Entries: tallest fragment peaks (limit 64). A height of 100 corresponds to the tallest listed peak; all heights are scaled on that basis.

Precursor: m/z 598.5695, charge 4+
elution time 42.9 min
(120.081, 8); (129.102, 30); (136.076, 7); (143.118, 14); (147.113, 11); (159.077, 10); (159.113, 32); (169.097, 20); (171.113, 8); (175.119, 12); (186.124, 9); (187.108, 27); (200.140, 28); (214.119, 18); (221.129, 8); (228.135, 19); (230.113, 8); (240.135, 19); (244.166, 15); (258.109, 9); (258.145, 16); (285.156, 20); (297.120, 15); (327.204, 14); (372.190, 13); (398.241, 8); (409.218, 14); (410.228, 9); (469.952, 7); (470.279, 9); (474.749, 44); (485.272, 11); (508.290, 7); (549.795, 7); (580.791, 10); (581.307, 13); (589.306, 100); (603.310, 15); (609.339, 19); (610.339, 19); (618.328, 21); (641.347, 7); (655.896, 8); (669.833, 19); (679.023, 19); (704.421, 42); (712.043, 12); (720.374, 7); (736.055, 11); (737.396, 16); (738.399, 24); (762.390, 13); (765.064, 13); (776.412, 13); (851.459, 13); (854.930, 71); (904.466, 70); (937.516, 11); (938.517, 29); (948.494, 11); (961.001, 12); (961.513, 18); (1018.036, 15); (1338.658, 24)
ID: VSAVNIVGQGKPSFC[+57.0215]TKPITC[+57.0215]K
Assignment confidence: good, 90%
Modifications: carbamidomethylation on C15 and carbamidomethylation on C21; Intensity explained: 46%; Bonds covered: 10 of 21; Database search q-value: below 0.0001; From protein: Titin (Ttn, A2ASS6); Location: 18580-18601
Annotated peaks:
147.11 y1
618.33 y5
1338.66 y11
669.83 y11²⁺
762.39 y13²⁺
854.93 y15²⁺
904.47 y16²⁺
603.31 y16³⁺
961.00 y17²⁺
1018.04 y18²⁺
679.02 y18³⁺
712.04 y19³⁺
187.11 b2
258.15 b3
129.10 y1-H2O
169.10 b2-H2O
240.14 b3-H2O
851.46 b9-NH3
610.34 b13-H2O²⁺
159.11 a2
285.16 internal AVN
327.20 internal VNI
372.19 internal SAVN
398.24 internal AVNI
120.08 imm. F

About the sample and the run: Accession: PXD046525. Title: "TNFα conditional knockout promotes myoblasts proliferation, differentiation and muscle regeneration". The biological material was derived from Mus musculus. The sample: material: primary myoblasts; genotype: floxed control (Tnf flox); time: 2 days differentiation; extract: nuclear protein fraction. Enzyme: trypsin. Tandem mass spectra were obtained on Orbitrap Exploris 480 by means of HCD fragmentation.